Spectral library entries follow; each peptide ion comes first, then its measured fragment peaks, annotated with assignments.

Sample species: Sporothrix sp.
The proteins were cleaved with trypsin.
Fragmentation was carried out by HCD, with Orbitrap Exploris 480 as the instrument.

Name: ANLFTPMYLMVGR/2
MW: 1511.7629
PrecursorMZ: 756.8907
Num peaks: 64
120.081 19 imm. F
129.102 4
136.076 7 imm. Y
141.066 6
147.113 2
158.092 6 a2
159.092 3
169.061 13 b2-NH3
175.119 9 y1
183.149 3
184.073 3
186.087 81 b2
200.139 5 internal NL-CO
201.103 2
211.145 2
226.119 4
228.135 5 internal NL
229.097 3
229.156 5
231.115 2 internal MV
232.141 7 y2
233.166 6 internal LF-CO
242.114 3
249.124 7 internal FT
254.150 7
255.112 3
261.160 5 internal LF
271.177 5 a3
281.161 2 b3-H2O
282.145 2 b3-NH3
287.135 3
288.135 2
299.172 29 b3
331.207 3 y3
344.199 3 internal LMV
355.200 2
362.209 3 internal LFT
392.164 5 internal PMY
401.220 8 internal LMVG
414.271 3
418.244 3
434.201 2
462.249 6 y4
483.748 4 y8 2+
502.267 3
505.249 4 internal PMYL
512.250 2
525.265 2 y9-H2O 2+
530.262 3 b5-NH3
547.290 3 b5
575.335 6 y5
598.804 3 y10-H2O 2+
636.288 4 internal PMYLM
735.357 3 internal PMYLMV
738.399 12 y6
869.435 8 y7
949.467 3 y8-NH3
966.491 100 y8
1023.512 11
1067.539 42 y9
1170.588 2
1196.598 4 y10-H2O
1214.608 31 y10
1327.688 5 y11
How sure: near certain, 99%

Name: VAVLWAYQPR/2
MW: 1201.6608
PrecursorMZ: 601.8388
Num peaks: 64
120.081 92
127.087 15
129.067 14
129.102 63
130.066 11
130.086 20
136.076 66 imm. Y
141.102 20
143.118 34 a2
147.113 32
154.087 13
155.081 17
156.078 10
159.077 14
159.093 42 imm. W
169.097 17
169.135 13
171.078 11
171.113 72 b2
173.057 16
173.130 14
175.119 87 y1
183.113 12
183.149 18
185.165 25
186.124 54
187.145 13
189.088 13
195.114 11
197.130 10
199.179 16
200.138 15
201.123 32
207.115 11
211.144 15
212.141 12
213.088 12
213.160 17
215.140 16
225.160 16
226.120 21
228.136 14
229.121 14
229.157 46
230.112 16
235.111 11
244.131 14
251.103 37
255.145 18 y2-NH3
270.181 48 b3
272.173 21 y2
359.203 22
428.217 11
458.276 12
474.213 13
563.296 25 y4
634.331 62 y5
635.342 15
644.356 26
684.357 13
700.366 12
820.411 100 y6
933.493 53 y7
1032.555 17 y8
How sure: near certain, 99%

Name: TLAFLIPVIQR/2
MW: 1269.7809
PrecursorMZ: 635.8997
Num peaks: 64
120.081 21 imm. F
129.102 29
130.086 2
133.086 3
136.076 9
143.118 3
147.113 3
157.097 33
159.092 3
169.134 4
175.119 20 y1
183.149 5 internal IP-CO
184.073 3
187.144 72 a2
191.118 6 internal AF-CO
197.128 7 b2-H2O
199.181 11 internal LI-CO
201.124 2
211.145 3 internal IP
215.139 56 b2
219.113 12 internal AF
226.119 2
227.175 7 internal LI
229.155 4
230.114 3
233.165 5 internal FL-CO
243.134 12
261.159 7 internal FL
268.168 3 b3-H2O
270.181 19
286.177 32 b3
306.695 4 y5 2+
310.213 5 internal IPV
330.166 3
332.197 13 internal LAF
344.196 3
354.238 3
356.221 3
394.229 5
399.219 7
405.250 6 a4
415.234 8 b4-H2O
416.256 3 y3
419.243 4
428.739 3
433.243 10 b4
445.282 2 internal LAFL
457.281 2
501.306 3
518.320 6
528.321 6 b5-H2O
546.332 4 b5
589.355 5
595.361 7 y5-NH3
612.383 100 y5
690.398 8
725.468 42 y6
787.450 50
838.551 36 y7
874.482 45
985.628 31 y8
1003.524 34
1056.658 41 y9
1116.607 11
How sure: near certain, 99%

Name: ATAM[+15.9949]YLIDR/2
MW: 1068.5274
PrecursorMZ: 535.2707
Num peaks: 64
120.081 17
127.087 7
129.102 40
130.050 7
130.086 12
136.076 26 imm. Y
138.055 8
143.118 9
145.097 11 a2
147.077 6
147.113 19
149.045 28
155.082 16 b2-H2O
156.077 6
167.056 14
169.134 12
171.077 6
171.114 7
173.092 7 b2
175.119 27 y1
178.054 4
183.149 7
186.124 5
187.109 4
197.128 13
201.124 7
214.119 6
215.140 6
218.151 4
221.085 5
223.065 6
226.119 15 b3-H2O
228.136 5
233.128 18
239.095 7
242.150 7
244.130 9 b3
244.167 14
261.123 8
281.051 29
284.171 5
290.148 4 y2
299.062 100
341.018 4
344.977 13
355.714 10
359.029 14
403.228 7 y3
415.037 42
417.229 4
422.239 4
467.263 9
503.109 7
516.317 10 y4
613.357 6
614.337 4
679.378 20 y5
710.425 30
726.439 7
738.338 4
762.418 6 y6-CH4SO
826.418 6 y6
833.449 9 y7-CH4SO
873.477 6
How sure: near certain, 99%